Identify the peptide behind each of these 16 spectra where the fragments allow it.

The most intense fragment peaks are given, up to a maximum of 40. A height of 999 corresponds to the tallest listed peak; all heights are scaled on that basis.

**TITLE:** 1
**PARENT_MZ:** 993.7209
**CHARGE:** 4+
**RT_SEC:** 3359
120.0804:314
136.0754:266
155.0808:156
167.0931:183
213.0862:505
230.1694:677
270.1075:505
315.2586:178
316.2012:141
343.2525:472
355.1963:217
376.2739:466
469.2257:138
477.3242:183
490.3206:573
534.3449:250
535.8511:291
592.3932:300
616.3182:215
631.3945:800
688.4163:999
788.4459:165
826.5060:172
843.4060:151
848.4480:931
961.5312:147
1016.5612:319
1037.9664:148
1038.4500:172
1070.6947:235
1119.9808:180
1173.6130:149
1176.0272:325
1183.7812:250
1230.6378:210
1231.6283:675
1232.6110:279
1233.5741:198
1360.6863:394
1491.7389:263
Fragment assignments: y1 (376.2739), y2 (477.3242), y3 (534.3449), y4 (631.3945), y4++ (316.2012), y5 (688.4163), y6 (848.4480), y7 (961.5312), y9 (1173.6130), y10 (1230.6378), b1 (343.2525), b2 (490.3206), b5 (788.4459), b7 (1016.5612), b10 (1360.6863), b11 (1491.7389), b12++ (843.4060), b18++ (1176.0272), a1 (315.2586), GP internal (155.0808), PD internal (213.0862), GPD internal (270.1075), imm. F (120.0804), imm. Y (136.0754), cleaved tag (230.1694)
Interpretation: [TMT6plex]-LFPNSLDQTDMH[Carbamidomethyl]GDSEYNIMFGPDIC[Carbamidomethyl]GPGTK[TMT6plex] (0.70)

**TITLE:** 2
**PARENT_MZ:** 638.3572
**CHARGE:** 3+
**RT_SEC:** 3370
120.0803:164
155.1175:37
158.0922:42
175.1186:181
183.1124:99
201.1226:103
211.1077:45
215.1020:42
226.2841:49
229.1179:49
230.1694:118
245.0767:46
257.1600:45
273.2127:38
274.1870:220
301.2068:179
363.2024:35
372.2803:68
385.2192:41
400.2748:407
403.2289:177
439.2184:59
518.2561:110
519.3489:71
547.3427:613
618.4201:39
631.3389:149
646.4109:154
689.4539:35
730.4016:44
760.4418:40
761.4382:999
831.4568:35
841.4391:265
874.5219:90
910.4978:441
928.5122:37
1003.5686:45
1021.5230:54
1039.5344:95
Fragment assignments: y1 (175.1186), y2 (274.1870), y3 (403.2289), y4 (518.2561), y5 (631.3389), y6 (730.4016), y8 (910.4978), y9 (1039.5344), b1 (301.2068), b2 (400.2748), b3 (547.3427), b4 (646.4109), b5 (761.4382), b6 (874.5219), b7 (1003.5686), y1-NH3 (158.0922), y2-NH3 (257.1600), y3-H2O (385.2192), y9-H2O (1021.5230), a1 (273.2127), a2 (372.2803), a3 (519.3489), a4 (618.4201), T[Dehydrated]V-CO internal (155.1175), T[Dehydrated]V internal (183.1124), DL-CO internal (201.1226), VD internal (215.1020), DL internal (229.1179), DE internal (245.0767), imm. F (120.0803), cleaved tag (230.1694)
Interpretation: [TMT6plex]-AVFVDLEPT[Dehydrated]VIDEVR (0.80)

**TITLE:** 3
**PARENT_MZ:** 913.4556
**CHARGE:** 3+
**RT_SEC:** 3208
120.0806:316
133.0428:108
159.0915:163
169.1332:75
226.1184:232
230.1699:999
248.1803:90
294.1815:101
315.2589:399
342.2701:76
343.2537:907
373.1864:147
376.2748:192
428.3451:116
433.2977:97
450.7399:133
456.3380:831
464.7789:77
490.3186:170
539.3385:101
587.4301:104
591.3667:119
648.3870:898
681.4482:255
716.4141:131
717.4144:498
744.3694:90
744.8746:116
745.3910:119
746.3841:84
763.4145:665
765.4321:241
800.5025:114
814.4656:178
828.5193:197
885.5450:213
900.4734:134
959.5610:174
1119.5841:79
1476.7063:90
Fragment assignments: y1 (376.2748), y2 (433.2977), y3 (490.3186), y4 (591.3667), y5 (648.3870), y6 (763.4145), y7 (900.4734), y7++ (450.7399), b1 (343.2537), b2 (456.3380), b4 (681.4482), b5 (828.5193), b6 (959.5610), b7 (1119.5841), b11 (1476.7063), y6-NH3 (746.3841), a1 (315.2589), a2 (428.3451), PQ internal (226.1184), PQF internal (373.1864), imm. F (120.0806), imm. C(cam) (133.0428), cleaved tag (230.1699)
Interpretation: [TMT6plex]-IIPQFMC[Carbamidomethyl]QGGDFTNHN[Deamidated]GTGGK[TMT6plex] (0.99)

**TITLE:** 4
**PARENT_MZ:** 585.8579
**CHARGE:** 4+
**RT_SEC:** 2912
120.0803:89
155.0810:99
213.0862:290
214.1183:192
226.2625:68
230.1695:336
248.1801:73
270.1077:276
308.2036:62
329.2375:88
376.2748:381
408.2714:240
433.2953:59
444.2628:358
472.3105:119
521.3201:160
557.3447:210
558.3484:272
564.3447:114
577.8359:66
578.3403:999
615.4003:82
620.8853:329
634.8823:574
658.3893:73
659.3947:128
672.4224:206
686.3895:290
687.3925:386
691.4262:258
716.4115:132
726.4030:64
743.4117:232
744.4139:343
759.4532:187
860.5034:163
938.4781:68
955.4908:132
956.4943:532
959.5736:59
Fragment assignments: y1 (376.2748), y4 (615.4003), y4++ (308.2036), y5 (672.4224), y6 (759.4532), y7 (860.5034), y8 (959.5736), b3++ (408.2714), b5++ (521.3201), b6++ (578.3403), b7++ (634.8823), b8++ (691.4262), cleaved tag (230.1695)
Interpretation: [TMT6plex]-DLK[TMT6plex]PENILVTSGGT[Dehydrated]VK[TMT6plex] (0.85)

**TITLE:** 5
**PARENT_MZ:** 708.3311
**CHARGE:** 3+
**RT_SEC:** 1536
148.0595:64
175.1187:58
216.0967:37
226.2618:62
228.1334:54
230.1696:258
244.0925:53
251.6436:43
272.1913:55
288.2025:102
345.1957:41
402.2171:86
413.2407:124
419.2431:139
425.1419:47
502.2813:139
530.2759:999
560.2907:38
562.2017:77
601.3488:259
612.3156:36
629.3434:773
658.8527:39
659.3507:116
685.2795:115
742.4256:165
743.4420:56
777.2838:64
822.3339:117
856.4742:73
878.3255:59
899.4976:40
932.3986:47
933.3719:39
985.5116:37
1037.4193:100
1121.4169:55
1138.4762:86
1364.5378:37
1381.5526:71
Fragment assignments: y1 (148.0595), y5 (685.2795), y6 (822.3339), y8 (1037.4193), y9 (1138.4762), y11 (1381.5526), b1 (345.1957), b2 (402.2171), b3 (530.2759), b4 (629.3434), b5 (742.4256), b6 (856.4742), b7 (985.5116), y7-NH3 (933.3719), y11-NH3 (1364.5378), b4-NH3 (612.3156), a3 (502.2813), a4 (601.3488), SQ internal (216.0967), QV internal (228.1334), NE internal (244.0925), H[Carbamidomethyl]DD internal (425.1419), HH[Carbamidomethyl]DD internal (562.2017), cleaved tag (230.1696)
Interpretation: [TMT6plex]-DGQVINETSQHH[Carbamidomethyl]DDLE (0.65)

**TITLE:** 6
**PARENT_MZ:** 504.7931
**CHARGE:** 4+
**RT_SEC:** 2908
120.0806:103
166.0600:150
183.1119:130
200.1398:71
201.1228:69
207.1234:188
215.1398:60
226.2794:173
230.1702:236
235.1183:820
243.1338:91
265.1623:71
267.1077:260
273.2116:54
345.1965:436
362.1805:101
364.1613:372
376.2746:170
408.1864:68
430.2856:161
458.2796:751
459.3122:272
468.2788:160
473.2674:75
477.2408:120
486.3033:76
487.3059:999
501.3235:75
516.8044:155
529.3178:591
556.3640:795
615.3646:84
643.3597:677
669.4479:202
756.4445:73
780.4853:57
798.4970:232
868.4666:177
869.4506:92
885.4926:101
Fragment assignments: y1 (376.2746), y2 (459.3122), y3 (556.3640), y4 (669.4479), y5 (798.4970), y6++ (468.2788), y7++ (516.8044), b1 (345.1965), b2 (458.2796), b3 (529.3178), b4 (643.3597), b5 (756.4445), b6 (885.4926), y5-H2O (780.4853), b6-NH3 (868.4666), a2 (430.2856), a3 (501.3235), a4 (615.3646), PH-CO internal (207.1234), LE-CO internal (215.1398), PH internal (235.1183), LE internal (243.1338), HE internal (267.1077), PHE internal (364.1613), cleaved tag (230.1702)
Interpretation: [TMT6plex]-DLANLEVPHELPT[Dehydrated]K[TMT6plex] (0.90)

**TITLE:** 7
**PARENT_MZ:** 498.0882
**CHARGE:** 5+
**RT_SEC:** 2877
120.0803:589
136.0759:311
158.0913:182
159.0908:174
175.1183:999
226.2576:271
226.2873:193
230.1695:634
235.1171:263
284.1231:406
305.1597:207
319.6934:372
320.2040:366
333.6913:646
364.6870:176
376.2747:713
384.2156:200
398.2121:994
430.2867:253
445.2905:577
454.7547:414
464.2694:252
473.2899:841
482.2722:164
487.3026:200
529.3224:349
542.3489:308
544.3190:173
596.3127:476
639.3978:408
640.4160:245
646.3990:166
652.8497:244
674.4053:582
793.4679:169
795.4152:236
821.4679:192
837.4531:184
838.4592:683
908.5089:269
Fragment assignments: y1 (376.2747), y3 (542.3489), y4 (639.3978), y4++ (320.2040), b3 (529.3224), b4++ (333.6913), b5 (795.4152), b5++ (398.2121), b6 (908.5089), b6++ (454.7547), b9++ (596.3127), b10++ (652.8497), PAD internal (284.1231), PPHLV internal (544.3190), cleaved tag (230.1695)
Interpretation: [TMT6plex]-LEGHELPADLPPHLVPPS[Dehydrated]K[TMT6plex] (0.90)

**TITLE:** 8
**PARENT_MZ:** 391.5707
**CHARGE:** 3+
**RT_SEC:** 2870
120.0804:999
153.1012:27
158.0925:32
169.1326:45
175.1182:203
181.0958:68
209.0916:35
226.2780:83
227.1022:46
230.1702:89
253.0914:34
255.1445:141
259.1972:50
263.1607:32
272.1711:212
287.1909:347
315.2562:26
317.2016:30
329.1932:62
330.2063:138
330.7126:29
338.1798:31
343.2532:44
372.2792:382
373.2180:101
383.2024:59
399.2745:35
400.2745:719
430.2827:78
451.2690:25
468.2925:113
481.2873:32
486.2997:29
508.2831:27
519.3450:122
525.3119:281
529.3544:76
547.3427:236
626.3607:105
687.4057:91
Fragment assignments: no assignments
Interpretation: no peptide assigned

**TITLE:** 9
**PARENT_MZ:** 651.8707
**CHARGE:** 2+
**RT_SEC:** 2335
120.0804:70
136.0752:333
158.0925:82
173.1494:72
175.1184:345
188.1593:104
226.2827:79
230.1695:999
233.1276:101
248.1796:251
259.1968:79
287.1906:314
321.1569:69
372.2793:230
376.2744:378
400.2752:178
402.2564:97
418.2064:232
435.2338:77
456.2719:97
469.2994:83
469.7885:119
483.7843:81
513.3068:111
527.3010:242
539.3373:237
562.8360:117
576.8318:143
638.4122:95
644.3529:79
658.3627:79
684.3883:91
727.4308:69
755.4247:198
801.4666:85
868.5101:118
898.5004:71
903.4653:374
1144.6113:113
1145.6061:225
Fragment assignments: y1 (175.1184), y3 (435.2338), y8 (903.4653), b1 (287.1906), b2 (400.2752), b3 (469.2994), b5 (684.3883), b6 (755.4247), b7 (868.5101), y1-NH3 (158.0925), y2-NH3 (321.1569), y3-NH3 (418.2064), a1 (259.1968), a2 (372.2793), a6 (727.4308), imm. Y (136.0752), cleaved tag (230.1695)
Interpretation: [TMT6plex]-GLS[Dehydrated]QSALPYR (0.75); alternatively [TMT6plex]-GLSQS[Dehydrated]ALPYR (0.15)
Too few site-determining ions to place the modification firmly.

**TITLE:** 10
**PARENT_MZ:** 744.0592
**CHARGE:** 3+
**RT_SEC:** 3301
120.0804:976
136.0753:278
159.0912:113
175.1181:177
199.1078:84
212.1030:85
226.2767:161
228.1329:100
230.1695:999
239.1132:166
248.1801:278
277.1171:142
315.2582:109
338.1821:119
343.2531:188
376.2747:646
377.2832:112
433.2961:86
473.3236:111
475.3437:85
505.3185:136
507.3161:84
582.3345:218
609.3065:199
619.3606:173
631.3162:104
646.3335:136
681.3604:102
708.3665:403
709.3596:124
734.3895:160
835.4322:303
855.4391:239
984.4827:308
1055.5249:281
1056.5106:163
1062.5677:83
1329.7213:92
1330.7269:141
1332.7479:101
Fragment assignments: y1 (376.2747), y2 (505.3185), y3 (619.3606), y4 (734.3895), y5 (835.4322), y7 (1062.5677), b3 (609.3065), b4 (708.3665), b5 (855.4391), b6 (984.4827), b7 (1055.5249), IN internal (228.1329), FE internal (277.1171), imm. F (120.0804), imm. Y (136.0753), cleaved tag (230.1695)
Interpretation: [TMT6plex]-YSEVFEAINITN[Deamidated]NEK[TMT6plex] (0.95)

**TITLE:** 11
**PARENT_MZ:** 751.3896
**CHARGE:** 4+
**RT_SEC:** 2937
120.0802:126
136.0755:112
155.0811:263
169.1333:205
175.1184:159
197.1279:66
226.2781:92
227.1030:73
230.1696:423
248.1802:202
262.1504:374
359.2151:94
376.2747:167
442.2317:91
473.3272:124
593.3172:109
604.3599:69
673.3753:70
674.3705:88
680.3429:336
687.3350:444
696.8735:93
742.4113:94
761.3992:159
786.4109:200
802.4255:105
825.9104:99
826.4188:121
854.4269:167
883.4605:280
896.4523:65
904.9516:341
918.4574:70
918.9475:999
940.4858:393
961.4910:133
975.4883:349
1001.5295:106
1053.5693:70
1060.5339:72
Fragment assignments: y1 (175.1184), y2 (262.1504), y7 (687.3350), y8 (786.4109), y9 (883.4605), y9++ (442.2317), y10 (940.4858), y11 (1053.5693), b1 (359.2151), b3 (593.3172), b4 (680.3429), b8++ (696.8735), b9++ (761.3992), b10++ (825.9104), b11++ (854.4269), b12++ (918.9475), b13++ (975.4883), b15++ (1060.5339), GP internal (155.0811), PV-CO internal (169.1333), PV internal (197.1279), PE internal (227.1030), K[TMT6plex]EEG internal (673.3753), imm. F (120.0802), cleaved tag (230.1696), b10++ isotope (826.4188)
Interpretation: [TMT6plex]-ESFSPEEK[TMT6plex]EEGELIGPVGT[Dehydrated]GLDSR (0.65); alternatively [TMT6plex]-ESFSPEEK[TMT6plex]EEGELIGPVGTGLD[Dehydrated]SR (0.25)
Too few site-determining ions to place the modification firmly.

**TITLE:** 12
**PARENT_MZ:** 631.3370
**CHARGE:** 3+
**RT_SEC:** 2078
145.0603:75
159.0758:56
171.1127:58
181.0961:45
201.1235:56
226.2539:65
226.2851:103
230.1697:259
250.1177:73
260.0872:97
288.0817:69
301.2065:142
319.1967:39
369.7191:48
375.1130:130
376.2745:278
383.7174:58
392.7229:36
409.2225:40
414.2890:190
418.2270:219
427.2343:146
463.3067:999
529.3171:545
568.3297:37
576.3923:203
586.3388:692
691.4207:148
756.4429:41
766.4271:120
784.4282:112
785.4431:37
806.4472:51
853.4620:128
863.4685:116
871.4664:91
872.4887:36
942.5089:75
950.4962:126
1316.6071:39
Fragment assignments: y1 (376.2745), y2 (463.3067), y3 (576.3923), y4 (691.4207), y5 (806.4472), y6 (863.4685), y7 (950.4962), b1 (301.2065), b2 (414.2890), b3 (529.3171), b4 (586.3388), b6 (784.4282), b7 (871.4664), b8 (942.5089), b12 (1316.6071), b4-H2O (568.3297), b6-H2O (766.4271), b7-H2O (853.4620), a6 (756.4429), SG internal (145.0603), SA internal (159.0758), IS internal (201.1235), SGD internal (260.0872), GDD internal (288.0817), SGDD internal (375.1130), cleaved tag (230.1697)
Interpretation: [TMT6plex]-AIN[Deamidated]GPTSASGDDISK[TMT6plex] (0.99)

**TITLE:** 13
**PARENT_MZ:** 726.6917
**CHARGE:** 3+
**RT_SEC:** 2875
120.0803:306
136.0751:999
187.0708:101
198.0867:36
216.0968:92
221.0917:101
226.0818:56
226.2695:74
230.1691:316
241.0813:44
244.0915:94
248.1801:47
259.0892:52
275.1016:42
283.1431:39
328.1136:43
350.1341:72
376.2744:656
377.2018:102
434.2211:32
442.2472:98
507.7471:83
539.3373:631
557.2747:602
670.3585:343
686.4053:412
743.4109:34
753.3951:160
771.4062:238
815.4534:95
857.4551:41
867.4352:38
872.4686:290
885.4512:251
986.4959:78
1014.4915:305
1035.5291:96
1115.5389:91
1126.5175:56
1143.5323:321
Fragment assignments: y1 (376.2744), y2 (539.3373), y3 (686.4053), y4 (815.4534), y5 (872.4686), y6 (1035.5291), b2 (442.2472), b3 (557.2747), b4 (670.3585), b5 (771.4062), b6 (885.4512), b7 (1014.4915), b8 (1143.5323), b5-H2O (753.3951), b6-H2O (867.4352), a5 (743.4109), a6 (857.4551), a7 (986.4959), a8 (1115.5389), GE internal (187.0708), TN-H2O internal (198.0867), TN internal (216.0968), YG internal (221.0917), NE-H2O internal (226.0818), EE-H2O internal (241.0813), NE internal (244.0915), EE internal (259.0892), EYG internal (350.1341), imm. F (120.0803), imm. Y (136.0751), cleaved tag (230.1691)
Interpretation: [TMT6plex]-PDDITNEEYGEFYK[TMT6plex] (0.99)

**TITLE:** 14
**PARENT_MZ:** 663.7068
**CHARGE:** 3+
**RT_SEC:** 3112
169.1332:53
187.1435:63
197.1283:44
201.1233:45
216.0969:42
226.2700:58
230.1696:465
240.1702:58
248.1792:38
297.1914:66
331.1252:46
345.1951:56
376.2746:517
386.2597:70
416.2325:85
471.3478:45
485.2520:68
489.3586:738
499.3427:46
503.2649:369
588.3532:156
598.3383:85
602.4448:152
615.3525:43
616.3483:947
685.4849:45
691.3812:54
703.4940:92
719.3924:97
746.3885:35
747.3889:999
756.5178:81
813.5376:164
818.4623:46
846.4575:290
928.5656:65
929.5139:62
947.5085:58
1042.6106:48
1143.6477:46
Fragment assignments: y1 (376.2746), y2 (489.3586), y3 (602.4448), y4 (685.4849), y5 (756.5178), y6 (813.5376), y7 (928.5656), y8 (1042.6106), y9 (1143.6477), b1 (345.1951), b2 (416.2325), b3 (503.2649), b4 (616.3483), b5 (747.3889), b6 (846.4575), b7 (947.5085), y2-H2O (471.3478), b3-H2O (485.2520), b4-H2O (598.3383), a4 (588.3532), a5 (719.3924), a6 (818.4623), T[Dehydrated]I-CO internal (169.1332), T[Dehydrated]I internal (197.1283), SL internal (201.1233), TN internal (216.0969), TND internal (331.1252), cleaved tag (230.1696)
Interpretation: [TMT6plex]-DASLMVTNDGAT[Dehydrated]ILK[TMT6plex] (0.85)

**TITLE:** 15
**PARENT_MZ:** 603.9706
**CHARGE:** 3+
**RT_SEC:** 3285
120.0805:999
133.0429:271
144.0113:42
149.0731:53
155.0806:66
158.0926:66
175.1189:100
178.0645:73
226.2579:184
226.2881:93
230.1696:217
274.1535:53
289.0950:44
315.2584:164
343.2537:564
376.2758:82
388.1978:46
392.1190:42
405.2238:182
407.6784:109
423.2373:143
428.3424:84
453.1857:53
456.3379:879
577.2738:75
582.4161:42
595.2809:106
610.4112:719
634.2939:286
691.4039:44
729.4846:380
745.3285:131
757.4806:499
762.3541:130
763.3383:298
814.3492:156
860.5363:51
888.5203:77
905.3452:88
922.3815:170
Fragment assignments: y1 (175.1189), y3 (405.2238), y5 (577.2738), y6 (634.2939), y7 (762.3541), y8 (922.3815), b1 (343.2537), b2 (456.3379), b4 (610.4112), b5 (757.4806), b6 (888.5203), y1-NH3 (158.0926), y3-NH3 (388.1978), y7-NH3 (745.3285), y8-NH3++ (453.1857), a1 (315.2584), a2 (428.3424), a4 (582.4161), a5 (729.4846), PG internal (155.0806), C[Carbamidomethyl]Q internal (289.0950), imm. F (120.0805), imm. C(cam) (133.0429), cleaved tag (230.1696)
Interpretation: [TMT6plex]-IIPGFMC[Carbamidomethyl]QGGDFT[Dehydrated]R (0.85); alternatively [TMT6plex]-IIPGFMC[Carbamidomethyl]QGGD[Dehydrated]FTR (0.05)
Too few site-determining ions to place the modification firmly.

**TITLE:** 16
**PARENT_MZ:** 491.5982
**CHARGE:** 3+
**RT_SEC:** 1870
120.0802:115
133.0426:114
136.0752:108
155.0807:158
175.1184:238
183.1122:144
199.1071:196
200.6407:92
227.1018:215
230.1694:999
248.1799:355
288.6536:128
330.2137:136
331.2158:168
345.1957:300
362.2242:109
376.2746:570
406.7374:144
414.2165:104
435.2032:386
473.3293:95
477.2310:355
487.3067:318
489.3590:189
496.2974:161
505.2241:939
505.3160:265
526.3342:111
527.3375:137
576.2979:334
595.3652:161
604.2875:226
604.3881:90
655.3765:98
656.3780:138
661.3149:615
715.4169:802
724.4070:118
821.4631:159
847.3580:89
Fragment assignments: no assignments
Interpretation: unknown

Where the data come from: The sample originates from Homo sapiens. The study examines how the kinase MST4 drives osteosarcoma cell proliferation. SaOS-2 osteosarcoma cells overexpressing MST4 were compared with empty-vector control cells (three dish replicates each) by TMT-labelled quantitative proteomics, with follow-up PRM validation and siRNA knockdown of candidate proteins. Experimental condition: strain: SaOS-2; material: osteosarcoma cells; tmt mix: MST4 overexpression and empty vector control, three replicates each. Digestion enzyme: trypsin. Fragmentation: HCD; instrument: Orbitrap Fusion.